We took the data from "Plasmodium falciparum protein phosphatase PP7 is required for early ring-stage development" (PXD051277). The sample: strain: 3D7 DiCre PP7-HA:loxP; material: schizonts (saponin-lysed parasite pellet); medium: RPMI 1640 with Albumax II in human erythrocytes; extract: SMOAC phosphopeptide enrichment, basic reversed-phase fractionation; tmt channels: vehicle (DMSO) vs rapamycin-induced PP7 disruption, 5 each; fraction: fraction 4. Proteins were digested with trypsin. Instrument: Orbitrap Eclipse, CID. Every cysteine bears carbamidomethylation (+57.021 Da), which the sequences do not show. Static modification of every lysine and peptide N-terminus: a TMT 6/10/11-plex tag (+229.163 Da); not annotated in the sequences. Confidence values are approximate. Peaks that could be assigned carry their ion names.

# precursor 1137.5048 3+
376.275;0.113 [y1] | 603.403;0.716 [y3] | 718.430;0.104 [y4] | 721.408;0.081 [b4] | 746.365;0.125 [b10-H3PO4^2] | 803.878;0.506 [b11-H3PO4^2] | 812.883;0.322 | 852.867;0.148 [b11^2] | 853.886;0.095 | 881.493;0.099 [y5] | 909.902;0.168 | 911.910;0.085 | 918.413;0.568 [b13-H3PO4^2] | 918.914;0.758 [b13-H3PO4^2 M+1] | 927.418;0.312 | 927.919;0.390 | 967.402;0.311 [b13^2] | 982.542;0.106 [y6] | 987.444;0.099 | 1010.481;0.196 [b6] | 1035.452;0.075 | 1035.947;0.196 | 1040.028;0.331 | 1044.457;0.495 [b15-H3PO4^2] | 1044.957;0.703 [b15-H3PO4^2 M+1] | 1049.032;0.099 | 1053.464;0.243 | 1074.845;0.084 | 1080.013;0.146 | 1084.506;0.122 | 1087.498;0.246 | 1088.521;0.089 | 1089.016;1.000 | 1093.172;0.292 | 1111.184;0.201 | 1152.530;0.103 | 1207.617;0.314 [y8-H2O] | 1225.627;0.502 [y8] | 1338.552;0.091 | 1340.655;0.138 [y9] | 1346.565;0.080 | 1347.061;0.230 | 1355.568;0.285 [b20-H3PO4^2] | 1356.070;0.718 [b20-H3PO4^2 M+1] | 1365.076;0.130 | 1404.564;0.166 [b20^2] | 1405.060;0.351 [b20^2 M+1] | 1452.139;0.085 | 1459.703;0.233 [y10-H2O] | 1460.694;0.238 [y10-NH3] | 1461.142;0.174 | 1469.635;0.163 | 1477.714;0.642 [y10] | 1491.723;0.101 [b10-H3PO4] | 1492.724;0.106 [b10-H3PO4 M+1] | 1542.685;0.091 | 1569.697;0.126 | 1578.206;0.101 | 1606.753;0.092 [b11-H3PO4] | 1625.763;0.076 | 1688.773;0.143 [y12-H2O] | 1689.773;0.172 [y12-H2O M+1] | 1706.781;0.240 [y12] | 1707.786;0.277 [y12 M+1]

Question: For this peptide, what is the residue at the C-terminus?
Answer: That is lysine (K).

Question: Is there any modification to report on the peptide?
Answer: Yes, it carries phosphorylation on T10.

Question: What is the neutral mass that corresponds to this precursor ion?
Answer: Evaluating 3 × (m/z − 1.00728) gives 3409.493 Da.

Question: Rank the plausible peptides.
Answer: YSLQCERQNT(ph)DNDHDENTYDNIK (high, 98%)